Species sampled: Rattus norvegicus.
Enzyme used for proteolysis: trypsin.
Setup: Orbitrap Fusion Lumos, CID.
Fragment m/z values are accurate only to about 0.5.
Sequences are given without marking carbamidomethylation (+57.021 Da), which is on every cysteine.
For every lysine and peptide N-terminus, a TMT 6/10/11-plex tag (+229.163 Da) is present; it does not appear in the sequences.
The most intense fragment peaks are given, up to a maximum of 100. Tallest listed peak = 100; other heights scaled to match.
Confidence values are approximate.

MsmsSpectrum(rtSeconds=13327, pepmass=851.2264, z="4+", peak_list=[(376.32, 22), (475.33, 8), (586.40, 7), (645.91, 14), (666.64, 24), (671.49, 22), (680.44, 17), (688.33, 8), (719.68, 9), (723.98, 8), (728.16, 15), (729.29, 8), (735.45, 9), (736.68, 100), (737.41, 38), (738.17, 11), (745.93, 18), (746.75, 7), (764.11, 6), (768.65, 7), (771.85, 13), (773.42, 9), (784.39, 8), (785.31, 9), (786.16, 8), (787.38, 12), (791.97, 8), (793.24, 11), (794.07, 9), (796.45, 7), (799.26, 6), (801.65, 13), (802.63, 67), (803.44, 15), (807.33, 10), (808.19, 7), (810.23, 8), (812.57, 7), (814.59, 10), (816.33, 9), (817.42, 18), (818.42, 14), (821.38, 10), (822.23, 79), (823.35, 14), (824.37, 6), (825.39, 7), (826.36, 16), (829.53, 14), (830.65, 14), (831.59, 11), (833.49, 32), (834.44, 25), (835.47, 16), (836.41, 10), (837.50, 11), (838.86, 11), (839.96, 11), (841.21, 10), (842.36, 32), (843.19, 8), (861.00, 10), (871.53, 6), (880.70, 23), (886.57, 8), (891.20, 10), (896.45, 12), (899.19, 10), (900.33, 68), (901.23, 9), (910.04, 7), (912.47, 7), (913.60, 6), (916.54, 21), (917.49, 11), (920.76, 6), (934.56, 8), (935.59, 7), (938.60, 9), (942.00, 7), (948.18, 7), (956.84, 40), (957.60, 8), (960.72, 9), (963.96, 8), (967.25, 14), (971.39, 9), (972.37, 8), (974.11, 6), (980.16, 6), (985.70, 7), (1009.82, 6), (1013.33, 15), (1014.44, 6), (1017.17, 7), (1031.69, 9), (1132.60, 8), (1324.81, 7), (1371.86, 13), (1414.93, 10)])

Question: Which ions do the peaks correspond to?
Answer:
  376.32 y1 +K
  666.64 y7(2+)
  723.98 y8(2+) +D
  822.23 y10(2+) +PV
  956.84 y13(2+) +LVG
  1013.33 y14(2+) +L
  817.42 b6
  916.54 b7 +V
  1031.69 b8 +D
  1132.60 b9 +T
  745.93 b13(2+)
  802.63 b14(2+) +L
  880.70 b16(2+) +VG
  871.53 b16-H2O(2+)
  900.33 y21(3+) or y12(2+)
  917.49 b7 13C

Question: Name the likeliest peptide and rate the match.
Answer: GGCEAIVDTGTSLLVGPVDEVKELQK
Probability correct: 98%

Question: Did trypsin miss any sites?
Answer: 1, C-terminal to K22.

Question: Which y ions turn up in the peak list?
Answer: y1, y7, y8, y10, y13 and y14.

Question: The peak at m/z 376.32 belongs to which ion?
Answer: The peak at m/z 376.32 is y1: the last residue (K), charge 1+.

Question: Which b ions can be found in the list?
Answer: b6, b7, b8, b9, b13, b14 and b16.